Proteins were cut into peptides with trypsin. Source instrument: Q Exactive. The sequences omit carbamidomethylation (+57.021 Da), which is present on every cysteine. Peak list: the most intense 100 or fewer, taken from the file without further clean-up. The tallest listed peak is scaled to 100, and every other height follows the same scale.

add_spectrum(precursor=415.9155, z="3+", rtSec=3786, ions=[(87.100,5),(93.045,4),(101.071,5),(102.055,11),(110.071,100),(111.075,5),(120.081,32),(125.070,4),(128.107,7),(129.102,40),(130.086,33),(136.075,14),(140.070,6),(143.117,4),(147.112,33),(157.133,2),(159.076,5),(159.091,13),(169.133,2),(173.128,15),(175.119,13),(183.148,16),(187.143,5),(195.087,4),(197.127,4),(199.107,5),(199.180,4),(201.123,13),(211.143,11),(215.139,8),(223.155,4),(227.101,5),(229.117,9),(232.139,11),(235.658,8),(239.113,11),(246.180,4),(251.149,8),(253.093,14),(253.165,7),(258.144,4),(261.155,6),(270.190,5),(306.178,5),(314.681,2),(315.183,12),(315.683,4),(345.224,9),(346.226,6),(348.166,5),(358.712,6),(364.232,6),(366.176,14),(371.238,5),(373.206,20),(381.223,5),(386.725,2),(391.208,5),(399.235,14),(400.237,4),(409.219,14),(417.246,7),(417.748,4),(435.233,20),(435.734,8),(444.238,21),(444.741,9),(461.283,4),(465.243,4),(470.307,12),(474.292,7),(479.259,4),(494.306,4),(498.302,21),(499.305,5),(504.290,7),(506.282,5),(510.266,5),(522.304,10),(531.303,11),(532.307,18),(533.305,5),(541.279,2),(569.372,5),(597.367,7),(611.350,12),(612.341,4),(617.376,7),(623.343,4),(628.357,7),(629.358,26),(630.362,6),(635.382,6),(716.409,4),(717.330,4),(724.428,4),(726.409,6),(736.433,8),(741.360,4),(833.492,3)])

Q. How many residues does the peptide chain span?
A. The peptide has 11 residues.

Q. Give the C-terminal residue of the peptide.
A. Lysine, K.

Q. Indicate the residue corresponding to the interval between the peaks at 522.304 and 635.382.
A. The spacing of 113.078 matches leucine or isoleucine (L/I), whose residue mass is 113.084.

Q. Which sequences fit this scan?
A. HTGLLLHDLVK
Reliability: confident

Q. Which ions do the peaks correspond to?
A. imm. H 110.071; imm. H isotope 111.075; y1-H2O 129.102; y1-NH3 130.086; y1 147.112; b2 239.113; y2 246.180; y5^2 306.178; int. LLH 364.232; int. LHD 366.176; a4 381.223; b7^2 386.725; b4-H2O 391.208; b4 409.219; b8-H2O^2 435.233; b8-H2O^2 isotope 435.734; b8^2 444.238; b8^2 isotope 444.741; int. HDLV 465.243; y4 474.292; int. LLHD 479.259; a5 494.306; b5-H2O 504.290; b5 522.304; y5 611.350; b6-H2O 617.376; b6 635.382; y6 724.428

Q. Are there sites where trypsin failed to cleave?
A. Zero.